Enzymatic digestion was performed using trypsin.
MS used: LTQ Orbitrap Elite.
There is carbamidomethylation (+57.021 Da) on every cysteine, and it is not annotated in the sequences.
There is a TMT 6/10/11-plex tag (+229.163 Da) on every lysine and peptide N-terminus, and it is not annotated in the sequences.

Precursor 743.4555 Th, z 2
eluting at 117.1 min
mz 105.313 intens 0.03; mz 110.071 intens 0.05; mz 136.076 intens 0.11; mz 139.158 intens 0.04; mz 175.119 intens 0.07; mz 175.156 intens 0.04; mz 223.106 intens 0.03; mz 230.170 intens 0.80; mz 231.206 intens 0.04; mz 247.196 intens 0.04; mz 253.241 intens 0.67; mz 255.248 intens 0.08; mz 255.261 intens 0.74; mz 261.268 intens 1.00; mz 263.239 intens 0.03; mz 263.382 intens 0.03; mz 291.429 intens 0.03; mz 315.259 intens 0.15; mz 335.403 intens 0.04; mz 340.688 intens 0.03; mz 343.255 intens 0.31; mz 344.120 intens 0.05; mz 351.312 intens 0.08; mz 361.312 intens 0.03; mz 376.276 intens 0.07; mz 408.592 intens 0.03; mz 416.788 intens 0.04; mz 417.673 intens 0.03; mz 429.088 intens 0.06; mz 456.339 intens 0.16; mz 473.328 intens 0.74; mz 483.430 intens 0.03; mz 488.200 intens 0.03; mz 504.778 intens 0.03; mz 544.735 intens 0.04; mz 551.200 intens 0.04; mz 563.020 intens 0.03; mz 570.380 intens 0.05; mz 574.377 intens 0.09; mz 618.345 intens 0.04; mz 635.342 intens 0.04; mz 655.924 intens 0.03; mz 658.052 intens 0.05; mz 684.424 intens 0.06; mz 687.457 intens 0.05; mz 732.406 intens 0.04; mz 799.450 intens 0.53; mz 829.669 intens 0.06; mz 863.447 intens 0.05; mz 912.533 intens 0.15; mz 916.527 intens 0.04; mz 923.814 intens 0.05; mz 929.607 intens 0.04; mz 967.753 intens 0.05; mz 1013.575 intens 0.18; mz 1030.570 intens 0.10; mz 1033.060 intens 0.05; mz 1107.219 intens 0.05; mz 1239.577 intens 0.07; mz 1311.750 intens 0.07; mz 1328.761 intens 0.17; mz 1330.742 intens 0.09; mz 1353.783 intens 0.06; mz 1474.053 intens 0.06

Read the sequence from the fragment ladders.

With a charge of 2+, the precursor at m/z 743.4555 amounts to 1484.896 Da as a neutral molecule.

With water plus a proton (19.018) as the starting point, the y ladder from the C-terminus reads:
y1 376.276: +357.258 = K(+229.16)
y2 473.328: +97.052 = P
y3 574.377: +101.049 = T
y4 687.457: +113.080 = L/I
y6 916.527: +229.070 = a gap (could be D + N, in either order)
y7 1030.570: +114.043 = N
Intact peptide (MH+) less the final y ion: 455.33 = a mass that would fit L/I + L/I, after taking off the terminal +229.16

In the b series, reading runs from the N-terminus and begins at a proton (1.007):
b1 343.255: +342.248 = L/I with the terminal +229.16
b2 456.339: +113.084 = L/I
b3 570.380: +114.041 = N
b4 684.424: +114.044 = N
b5 799.450: +115.026 = D
b6 912.533: +113.083 = L/I
b7 1013.575: +101.042 = T
Mass difference, last b ion to MH+ minus H2O: 454.32 = a gap (could be K(+229.16) + P, in either order)

It matches LINNDLTPK, which is 1484.897 Da by calculation. Note that the steps do not separate L from I.

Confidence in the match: 0.99
Explained peaks: 230.17 [whole tag], 315.26 [a1], 343.26 [b1], 344.12 [int NND], 376.28 [y1], 456.34 [b2], 473.33 [y2], 570.38 [b3], 574.38 [y3], 684.42 [b4], 687.46 [y4], 799.45 [b5], 912.53 [b6], 916.53 [y6], 1013.58 [b7], 1030.57 [y7]